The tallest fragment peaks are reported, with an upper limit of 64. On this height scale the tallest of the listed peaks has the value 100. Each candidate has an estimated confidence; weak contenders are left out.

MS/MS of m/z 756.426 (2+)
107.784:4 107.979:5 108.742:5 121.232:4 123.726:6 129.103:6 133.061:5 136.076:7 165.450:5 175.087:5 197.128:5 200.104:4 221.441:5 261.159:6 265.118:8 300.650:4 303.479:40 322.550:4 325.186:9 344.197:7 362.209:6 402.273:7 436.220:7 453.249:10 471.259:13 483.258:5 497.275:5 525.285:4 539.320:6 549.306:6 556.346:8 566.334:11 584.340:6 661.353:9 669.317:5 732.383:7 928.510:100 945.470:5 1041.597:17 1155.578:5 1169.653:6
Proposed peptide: LGTAQIPVAGSDAALK [probable, 90%]
Modified residues: none
Elemental formula: C66H114N18O22
Calculated mass: 1510.8355 Da
Backbone bonds with an ion: 6 of 15
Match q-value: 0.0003
Measured neutral mass: 1510.837 Da
Explained peaks: [(402.273, "y4+"), (661.353, "y7+ +GSD"), (732.383, "y8+ +A"), (928.510, "y10+ +PV"), (1041.597, "y11+ +I"), (1169.653, "y12+ +Q"), (471.259, "b5+"), (584.340, "b6+ +I"), (129.103, "y1-H2O+"), (325.186, "b4-H2O+"), (453.249, "b5-H2O+"), (566.334, "b6-H2O+"), (556.346, "a6+"), (197.128, "internal PV"), (200.104, "internal AQ")]

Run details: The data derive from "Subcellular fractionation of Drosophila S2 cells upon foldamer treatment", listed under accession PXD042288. Source organism: Drosophila melanogaster. Experimental condition: material: cultured cells; medium: Schneider's Drosophila medium; time: 48 h. Proteins were proteolysed with trypsin. Fragmentation by HCD; spectra measured on Q Exactive HF.